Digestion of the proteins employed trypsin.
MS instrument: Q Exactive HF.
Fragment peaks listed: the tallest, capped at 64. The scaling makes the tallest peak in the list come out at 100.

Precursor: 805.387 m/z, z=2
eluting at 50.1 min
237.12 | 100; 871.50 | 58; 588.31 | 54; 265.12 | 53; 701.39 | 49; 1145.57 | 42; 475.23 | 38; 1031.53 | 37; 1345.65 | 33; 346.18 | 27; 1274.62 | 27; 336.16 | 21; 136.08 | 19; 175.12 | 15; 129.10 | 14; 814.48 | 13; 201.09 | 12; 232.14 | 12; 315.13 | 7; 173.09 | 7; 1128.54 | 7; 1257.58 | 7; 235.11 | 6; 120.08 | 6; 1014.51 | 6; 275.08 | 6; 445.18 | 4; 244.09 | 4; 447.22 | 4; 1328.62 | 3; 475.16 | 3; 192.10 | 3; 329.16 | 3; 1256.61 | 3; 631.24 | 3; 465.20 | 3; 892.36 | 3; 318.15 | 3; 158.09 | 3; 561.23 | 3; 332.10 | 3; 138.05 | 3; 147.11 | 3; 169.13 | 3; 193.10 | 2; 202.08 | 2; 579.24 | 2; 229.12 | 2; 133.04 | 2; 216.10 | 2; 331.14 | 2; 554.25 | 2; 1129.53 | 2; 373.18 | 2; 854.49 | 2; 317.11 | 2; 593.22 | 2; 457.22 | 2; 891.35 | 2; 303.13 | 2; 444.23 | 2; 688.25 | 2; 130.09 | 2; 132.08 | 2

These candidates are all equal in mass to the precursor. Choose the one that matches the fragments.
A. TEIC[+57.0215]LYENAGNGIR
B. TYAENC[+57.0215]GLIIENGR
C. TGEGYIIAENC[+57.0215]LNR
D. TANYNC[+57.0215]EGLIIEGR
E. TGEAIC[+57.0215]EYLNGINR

Answer: B
Totals of matched b and y ions: 1 for A, 16 for B, 1 for C, 3 for D and 1 for E.

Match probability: 99%
Annotation:
  237.12 a2
  871.50 y8
  588.31 y5
  265.12 b2
  701.39 y6
  1145.57 y10
  475.23 y4
  1031.53 y9
  1345.65 y12
  346.18 y3
  1274.62 y11
  336.16 b3
  136.08 Imm-Y
  175.12 y1
  814.48 y7
  201.09 int(AE)
  232.14 y2
  315.13 int(AEN)
  173.09 int(AE-CO)
  1128.54 y10-NH3
  1257.58 y11-NH3
  235.11 int(YA)
  1014.51 y9-NH3
  275.08 int(NC[+57.0215])
  244.09 int(EN)
  1328.62 y12-NH3
  475.16 int(AENC[+57.0215])
  329.16 y3-NH3
  1256.61 y11-H2O
  465.20 b4
  892.36 b8-NH3
  318.15 b3-H2O
  158.09 y1-NH3
  561.23 b5-H2O
  332.10 int(NC[+57.0215]G)
  579.24 b5
  133.04 Imm-C(cam)
  216.10 int(EN-CO)
  331.14 int(C[+57.0215]GL)
  457.22 y4-H2O
  444.23 int(C[+57.0215]GLI)